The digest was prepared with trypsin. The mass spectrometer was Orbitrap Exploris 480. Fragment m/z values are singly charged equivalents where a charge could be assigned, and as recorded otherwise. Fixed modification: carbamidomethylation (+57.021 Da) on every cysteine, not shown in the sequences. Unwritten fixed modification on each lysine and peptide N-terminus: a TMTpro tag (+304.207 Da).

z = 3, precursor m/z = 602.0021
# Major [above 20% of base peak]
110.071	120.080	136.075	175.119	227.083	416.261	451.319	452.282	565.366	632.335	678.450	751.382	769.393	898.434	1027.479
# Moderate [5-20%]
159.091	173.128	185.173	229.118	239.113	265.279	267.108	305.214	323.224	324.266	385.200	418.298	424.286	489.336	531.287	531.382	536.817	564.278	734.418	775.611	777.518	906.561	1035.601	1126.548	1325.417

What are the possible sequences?
FLLVEEHTDAGLR
Reliability: almost certain
Next best: -

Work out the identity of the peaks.
  110.071 imm(H)
  120.080 imm(F)
  175.119 y1
  229.118 int VE
  239.113 int HT
  267.108 int EH
  305.214 intact tag
  385.200 y7(2+)
  416.261 y4
  424.286 a1
  452.282 b1
  531.287 y5
  565.366 b2
  632.335 y6
  678.450 b3
  751.382 y7-H2O
  769.393 y7
  777.518 b4
  898.434 y8
  906.561 b5
  1027.479 y9
  1035.601 b6
  1126.548 y10

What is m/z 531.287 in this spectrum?
m/z 531.287 is due to y5, that is, the last 5 residues (DAGLR), charge 1+.

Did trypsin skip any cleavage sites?
No site was missed.

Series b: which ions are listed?
b1, b2, b3, b4, b5 and b6.